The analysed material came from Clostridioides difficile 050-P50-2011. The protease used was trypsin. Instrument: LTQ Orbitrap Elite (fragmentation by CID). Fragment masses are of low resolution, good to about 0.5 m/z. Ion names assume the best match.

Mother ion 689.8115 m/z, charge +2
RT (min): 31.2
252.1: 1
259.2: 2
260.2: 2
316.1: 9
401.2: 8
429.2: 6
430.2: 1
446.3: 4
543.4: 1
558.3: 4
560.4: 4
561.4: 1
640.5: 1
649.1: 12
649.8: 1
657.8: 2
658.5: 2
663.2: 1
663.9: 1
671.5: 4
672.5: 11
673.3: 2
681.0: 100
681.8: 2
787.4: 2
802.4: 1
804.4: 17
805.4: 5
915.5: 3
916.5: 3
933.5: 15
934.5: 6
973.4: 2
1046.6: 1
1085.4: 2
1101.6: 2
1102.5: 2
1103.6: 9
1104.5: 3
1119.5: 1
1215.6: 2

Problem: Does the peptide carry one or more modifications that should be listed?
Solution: The answer is yes: oxidation on M2.

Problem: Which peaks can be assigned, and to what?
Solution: y2 +IK 260.2; y5 +NGE 560.4; y7 +DE 804.4; y8 +E 933.5; y10 +GL 1103.6; y6-H2O 671.5; y7-NH3 787.4; b2-NH3 259.2; b3-NH3 316.1; b4-NH3 429.2; b5-NH3 558.3; b7-NH3 802.4; b9-NH3 973.4; b10-H2O 1101.6; b10-NH3 1102.5; y6-NH3 or b6-H2O 672.5; precursor-H2O++ 681.0; b4-NH3 iso1 430.2; y5 iso1 561.4; y7 iso1 805.4; y8 iso1 934.5; y10 iso1 1104.5

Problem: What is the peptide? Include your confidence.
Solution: {"QM(+15.99)GLEDENGEIK": "almost certain, 99%"}